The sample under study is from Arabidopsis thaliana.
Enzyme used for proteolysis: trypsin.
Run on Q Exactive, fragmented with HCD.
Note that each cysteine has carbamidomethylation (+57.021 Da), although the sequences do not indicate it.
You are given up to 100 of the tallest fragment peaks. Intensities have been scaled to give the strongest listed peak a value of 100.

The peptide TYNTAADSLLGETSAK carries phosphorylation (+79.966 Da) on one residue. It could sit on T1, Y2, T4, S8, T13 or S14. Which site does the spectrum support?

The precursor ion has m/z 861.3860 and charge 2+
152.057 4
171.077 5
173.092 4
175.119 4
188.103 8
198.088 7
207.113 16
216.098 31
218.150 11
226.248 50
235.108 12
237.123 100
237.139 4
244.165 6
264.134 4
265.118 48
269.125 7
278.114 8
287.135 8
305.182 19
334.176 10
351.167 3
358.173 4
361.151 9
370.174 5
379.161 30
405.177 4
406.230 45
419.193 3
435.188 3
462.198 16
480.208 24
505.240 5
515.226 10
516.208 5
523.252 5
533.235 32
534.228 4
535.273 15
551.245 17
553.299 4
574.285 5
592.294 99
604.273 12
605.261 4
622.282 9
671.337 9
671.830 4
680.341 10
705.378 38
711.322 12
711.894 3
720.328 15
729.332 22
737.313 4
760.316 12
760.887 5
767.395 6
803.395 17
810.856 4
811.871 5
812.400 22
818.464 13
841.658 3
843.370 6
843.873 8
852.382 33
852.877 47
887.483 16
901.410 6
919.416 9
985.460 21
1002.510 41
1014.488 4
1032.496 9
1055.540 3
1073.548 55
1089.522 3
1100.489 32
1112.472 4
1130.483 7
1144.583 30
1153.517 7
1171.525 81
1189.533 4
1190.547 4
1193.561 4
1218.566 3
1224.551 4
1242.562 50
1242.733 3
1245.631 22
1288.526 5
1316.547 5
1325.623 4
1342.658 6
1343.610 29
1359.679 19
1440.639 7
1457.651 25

The modification is placed on S8, which gives TYNTAADS[Phospho]LLGETSAK. ion(s): y10 at 1100.489, y11 at 1171.525 and y12 at 1242.562 | fits: S8 | does not fit: T4. Localization to S8 is in line with y4 at 406.230, y6 at 592.294 and y7 at 705.378; localization to T13 is not. There is a fit between b2 at 265.118, y11 at 1171.525 and y12 at 1242.562 and S8, and none between b2 at 265.118, y11 at 1171.525 and y12 at 1242.562 and Y2.

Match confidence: near certain
Peak assignments: [(173.09, "TA internal"), (188.10, "NT-CO internal"), (198.09, "NT-H2O internal"), (216.10, "NT internal"), (218.15, "y2"), (237.12, "a2"), (265.12, "b2"), (269.13, "NTA-H2O internal"), (278.11, "YN internal"), (287.14, "NTA internal"), (305.18, "y3"), (351.17, "a3"), (358.17, "NTAA internal"), (361.15, "b3-H2O"), (379.16, "b3"), (406.23, "y4"), (462.20, "b4-H2O"), (480.21, "b4"), (523.25, "a5"), (533.24, "b5-H2O"), (535.27, "y5"), (551.25, "b5"), (574.29, "y6-H2O"), (592.29, "y6"), (604.27, "b6-H2O"), (605.26, "b6-NH3"), (622.28, "b6"), (680.34, "y14-H3PO4++"), (705.38, "y7"), (720.33, "y14-H2O++"), (729.33, "y14++"), (737.31, "b7"), (810.86, "y15++"), (812.40, "parent-H3PO4++"), (818.46, "y8"), (852.38, "parent-H2O++"), (852.88, "parent-NH3++"), (887.48, "y9-H3PO4"), (919.42, "b9-H3PO4"), (985.46, "y9"), (1002.51, "y10-H3PO4"), (1032.50, "b10-H3PO4"), (1073.55, "y11-H3PO4"), (1089.52, "b11-H3PO4"), (1100.49, "y10"), (1112.47, "b10-H2O"), (1130.48, "b10"), (1144.58, "y12-H3PO4"), (1153.52, "y11-H2O"), (1171.53, "y11"), (1218.57, "b12-H3PO4"), (1224.55, "y12-H2O"), (1242.56, "y12"), (1245.63, "y13-H3PO4"), (1316.55, "b12"), (1343.61, "y13"), (1359.68, "y14-H3PO4"), (1440.64, "y14-NH3"), (1457.65, "y14")]